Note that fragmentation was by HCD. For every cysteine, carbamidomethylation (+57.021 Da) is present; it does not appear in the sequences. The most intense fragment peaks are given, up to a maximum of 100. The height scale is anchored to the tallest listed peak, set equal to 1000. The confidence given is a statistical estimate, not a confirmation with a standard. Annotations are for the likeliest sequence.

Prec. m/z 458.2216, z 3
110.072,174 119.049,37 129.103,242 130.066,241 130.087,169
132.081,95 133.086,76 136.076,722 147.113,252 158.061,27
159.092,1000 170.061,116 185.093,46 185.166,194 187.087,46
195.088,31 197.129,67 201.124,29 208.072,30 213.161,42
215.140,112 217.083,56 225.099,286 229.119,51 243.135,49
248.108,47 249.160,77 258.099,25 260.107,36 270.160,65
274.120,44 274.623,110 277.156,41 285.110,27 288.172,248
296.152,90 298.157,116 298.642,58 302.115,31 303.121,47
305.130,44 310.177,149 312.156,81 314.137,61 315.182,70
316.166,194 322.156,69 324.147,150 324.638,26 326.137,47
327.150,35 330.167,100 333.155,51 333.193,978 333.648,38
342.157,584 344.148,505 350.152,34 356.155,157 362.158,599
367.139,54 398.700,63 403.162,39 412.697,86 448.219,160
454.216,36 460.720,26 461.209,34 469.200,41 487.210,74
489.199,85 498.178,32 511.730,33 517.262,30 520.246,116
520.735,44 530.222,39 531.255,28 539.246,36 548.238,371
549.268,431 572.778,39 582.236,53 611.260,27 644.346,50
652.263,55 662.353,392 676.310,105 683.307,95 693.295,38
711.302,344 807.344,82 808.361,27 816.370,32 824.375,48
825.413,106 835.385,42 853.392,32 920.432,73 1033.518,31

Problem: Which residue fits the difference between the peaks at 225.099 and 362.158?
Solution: A residue mass of 137.059, that of histidine (H), matches the observed gap of 137.059.

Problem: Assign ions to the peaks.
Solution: 147.113: y1; 333.193: y2; 448.219: y3; 549.268: y4; 662.353: y5; 825.413: y6; 225.099: b2; 362.158: b3; 548.238: b4; 274.623: b4 2+; 711.302: b5; 356.155: b5 2+; 412.697: b6 2+; 520.735: b8 2+; 129.103: y1-H2O; 130.087: y1-NH3; 315.182: y2-H2O; 316.166: y2-NH3; 531.255: y4-H2O; 644.346: y5-H2O; 344.148: b3-H2O; 530.222: b4-H2O; 693.295: b5-H2O; 454.216: b7-H2O 2+; 511.730: b8-H2O 2+; 520.246: a4; 683.307: a5; 197.129: int LT-H2O; 215.140: int LT; 217.083: int TD; 249.160: int YL-CO; 274.120: int DW-CO; 277.156: int YL; 296.152: int HW-CO; 302.115: int DW; 312.156: int LTD-H2O; 322.156: int WY-CO; 324.147: int HW; 330.167: int LTD; 350.152: int WY; 403.162: int TDW; 461.209: int HHW; 487.210: int HWY; 110.072: immonium H; 136.076: immonium Y; 159.092: immonium W

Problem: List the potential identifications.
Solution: SHHWYLTDWK
Reliability: confident

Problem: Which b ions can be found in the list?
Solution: b2, b3, b4, b5, b6 and b8.

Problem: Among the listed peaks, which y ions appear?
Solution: y1, y2, y3, y4, y5 and y6.

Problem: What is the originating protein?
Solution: NHS-like protein 2 (NHSL2, Q5HYW2), residues 635 to 644.